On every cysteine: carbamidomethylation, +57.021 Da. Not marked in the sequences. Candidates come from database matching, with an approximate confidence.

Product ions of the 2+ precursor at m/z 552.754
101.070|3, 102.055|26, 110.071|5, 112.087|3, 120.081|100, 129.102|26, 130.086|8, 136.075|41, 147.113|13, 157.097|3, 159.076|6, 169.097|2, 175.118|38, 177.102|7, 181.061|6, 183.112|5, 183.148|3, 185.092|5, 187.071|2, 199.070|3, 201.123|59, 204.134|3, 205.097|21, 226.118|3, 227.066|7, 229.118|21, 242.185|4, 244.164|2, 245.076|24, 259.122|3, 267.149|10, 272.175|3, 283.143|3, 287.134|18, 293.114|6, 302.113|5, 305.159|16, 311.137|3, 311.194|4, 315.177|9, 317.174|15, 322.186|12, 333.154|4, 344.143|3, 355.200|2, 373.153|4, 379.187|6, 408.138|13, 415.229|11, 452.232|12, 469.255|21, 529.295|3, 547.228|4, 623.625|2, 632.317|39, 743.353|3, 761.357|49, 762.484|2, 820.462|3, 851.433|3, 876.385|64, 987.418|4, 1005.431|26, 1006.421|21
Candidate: VEDEYFFR
Estimated confidence: very high, 99%
Mods: none
Explained intensity: 69%
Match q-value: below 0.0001
Protein match: Outer membrane protein assembly factor BamA (HMPREF9195_01345, A0AA87NRY2)
Protein positions: 639-646
Measured neutral mass: 1103.493 Da
Stretches of unproven order: none
Identified fragments: immonium F at 120.081, y6 at 876.385, a2 at 201.123, y5 at 761.357, immonium Y at 136.075, y4 at 632.317, y1 at 175.118, y7 at 1005.431, immonium E at 102.055, int. ED at 245.076, y3 at 469.255, b2 at 229.118, y2-NH3 at 305.159, int. DEY at 408.138, y3-NH3 at 452.232, y2 at 322.186, int. ED-H2O at 227.066, int. EY at 293.114, y7-H2O at 987.418, b3 at 344.143, y5-H2O at 743.353, immonium R-NH3 at 112.087, int. YF at 311.137, int. YF-CO at 283.143

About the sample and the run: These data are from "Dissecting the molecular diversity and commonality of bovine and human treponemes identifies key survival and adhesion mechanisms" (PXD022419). Experimental condition: material: cell pellet. Cleavage enzyme: trypsin. Source instrument: Q Exactive.